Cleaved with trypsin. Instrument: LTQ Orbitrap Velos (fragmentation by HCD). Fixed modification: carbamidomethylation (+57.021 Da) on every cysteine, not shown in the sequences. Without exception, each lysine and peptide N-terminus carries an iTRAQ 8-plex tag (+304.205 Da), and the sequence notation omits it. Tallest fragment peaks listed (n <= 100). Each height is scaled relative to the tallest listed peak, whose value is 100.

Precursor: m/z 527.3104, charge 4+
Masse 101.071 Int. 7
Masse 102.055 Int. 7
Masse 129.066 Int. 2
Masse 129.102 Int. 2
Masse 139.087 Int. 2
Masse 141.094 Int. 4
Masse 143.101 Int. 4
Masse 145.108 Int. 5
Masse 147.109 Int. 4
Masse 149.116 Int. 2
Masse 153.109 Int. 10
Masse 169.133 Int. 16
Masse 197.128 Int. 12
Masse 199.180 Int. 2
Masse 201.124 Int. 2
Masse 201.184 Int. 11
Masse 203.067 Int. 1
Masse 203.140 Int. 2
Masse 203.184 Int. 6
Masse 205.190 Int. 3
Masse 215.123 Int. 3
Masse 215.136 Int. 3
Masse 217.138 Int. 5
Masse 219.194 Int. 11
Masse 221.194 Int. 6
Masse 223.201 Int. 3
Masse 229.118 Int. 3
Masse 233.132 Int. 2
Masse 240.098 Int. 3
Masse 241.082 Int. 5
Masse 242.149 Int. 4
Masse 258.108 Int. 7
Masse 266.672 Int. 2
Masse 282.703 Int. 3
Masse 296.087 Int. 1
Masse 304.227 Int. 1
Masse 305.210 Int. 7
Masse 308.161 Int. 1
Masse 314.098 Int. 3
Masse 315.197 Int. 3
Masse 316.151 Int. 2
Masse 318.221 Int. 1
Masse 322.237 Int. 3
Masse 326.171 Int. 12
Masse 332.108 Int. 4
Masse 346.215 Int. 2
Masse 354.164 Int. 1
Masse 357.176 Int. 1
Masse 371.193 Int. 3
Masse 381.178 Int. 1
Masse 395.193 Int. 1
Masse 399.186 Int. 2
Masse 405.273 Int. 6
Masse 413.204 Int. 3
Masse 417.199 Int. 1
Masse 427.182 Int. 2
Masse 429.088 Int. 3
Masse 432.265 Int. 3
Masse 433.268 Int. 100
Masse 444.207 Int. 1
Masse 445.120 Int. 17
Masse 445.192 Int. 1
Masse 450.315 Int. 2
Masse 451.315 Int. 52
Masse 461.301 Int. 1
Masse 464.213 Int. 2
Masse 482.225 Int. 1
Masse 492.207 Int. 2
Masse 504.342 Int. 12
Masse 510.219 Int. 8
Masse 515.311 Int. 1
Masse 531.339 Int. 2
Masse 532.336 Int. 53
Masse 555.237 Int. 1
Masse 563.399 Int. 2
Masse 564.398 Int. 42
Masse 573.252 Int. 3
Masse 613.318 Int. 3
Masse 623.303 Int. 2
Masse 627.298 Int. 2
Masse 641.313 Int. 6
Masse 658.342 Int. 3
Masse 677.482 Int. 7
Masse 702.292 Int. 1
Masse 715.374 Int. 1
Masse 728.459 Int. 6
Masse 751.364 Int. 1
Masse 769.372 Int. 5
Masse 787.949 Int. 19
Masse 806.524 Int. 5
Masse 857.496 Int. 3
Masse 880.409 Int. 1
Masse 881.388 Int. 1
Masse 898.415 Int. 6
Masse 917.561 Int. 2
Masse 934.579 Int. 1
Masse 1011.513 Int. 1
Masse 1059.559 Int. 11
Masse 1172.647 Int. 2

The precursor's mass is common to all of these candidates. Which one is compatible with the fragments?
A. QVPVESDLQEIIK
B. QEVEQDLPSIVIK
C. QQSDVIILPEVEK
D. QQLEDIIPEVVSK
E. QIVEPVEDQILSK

QVPVESDLQEIIK (A).

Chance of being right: 0.99
Identified fragments: immonium Q 101.07 | immonium E 102.06 | internal VP-28 169.13 | internal VP 197.13 | internal VE-28 201.12 | internal SD 203.07 | internal VE 229.12 | internal QE-18 240.10 | internal LQ 242.15 | internal QE 258.11 | y(2)^2 282.70 | whole tag 305.21 | internal PVE-18 308.16 | internal ESD-18 314.10 | internal VES 316.15 | internal PVE 326.17 | internal ESD 332.11 | internal DLQ 357.18 | internal LQE 371.19 | a(1) 405.27 | internal PVES 413.20 | b(1) 433.27 | internal SDLQ 444.21 | internal ESDL 445.19 | y(1) 451.32 | a(2) 504.34 | b(2)-17 515.31 | b(2) 532.34 | y(2) 564.40 | internal PVESDL 641.31 | y(3) 677.48 | b(4) 728.46 | y(11)^2 787.95 | y(4) 806.52 | b(5) 857.50 | y(5)-17 917.56 | y(5) 934.58 | b(7) 1059.56 | b(8) 1172.65